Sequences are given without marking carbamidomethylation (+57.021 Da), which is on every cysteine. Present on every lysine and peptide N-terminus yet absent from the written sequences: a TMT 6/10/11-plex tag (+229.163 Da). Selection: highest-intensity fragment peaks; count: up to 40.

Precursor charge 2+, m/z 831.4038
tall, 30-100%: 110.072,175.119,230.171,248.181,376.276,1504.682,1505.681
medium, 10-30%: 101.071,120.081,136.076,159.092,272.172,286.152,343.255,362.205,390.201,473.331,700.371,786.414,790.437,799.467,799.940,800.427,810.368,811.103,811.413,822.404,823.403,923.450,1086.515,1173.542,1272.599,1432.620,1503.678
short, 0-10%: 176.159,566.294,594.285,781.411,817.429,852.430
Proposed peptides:
1. CGFSELYSWQR | 0.99
Modifications: only the fixed ones; Calculated monoisotopic mass: 1660.7871 Da; Matched intensity: 50%; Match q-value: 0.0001; Neutral mass: 1660.793 Da
Explained peaks:
imm Q: 101.071
imm F: 120.081
imm Y: 136.076
imm W: 159.092
y1: 175.119
cleaved tag: 230.171
y2-NH3: 286.152
a1: 362.205
b1: 390.201
a3: 566.294
b3: 594.285
b5: 810.368
precursor-H2O 2+: 822.404
y6: 852.430
b6: 923.450
b7: 1086.515
b8: 1173.542
y10: 1272.599

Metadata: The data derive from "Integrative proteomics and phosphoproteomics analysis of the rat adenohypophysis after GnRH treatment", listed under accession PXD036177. The sample under study is from Rattus norvegicus. Sample details: material: adenohypophysis; multiplexed conditions: negative control and GnRH (gonadorelin) treated. The proteins were cleaved with trypsin. Setup: Q Exactive HF, HCD.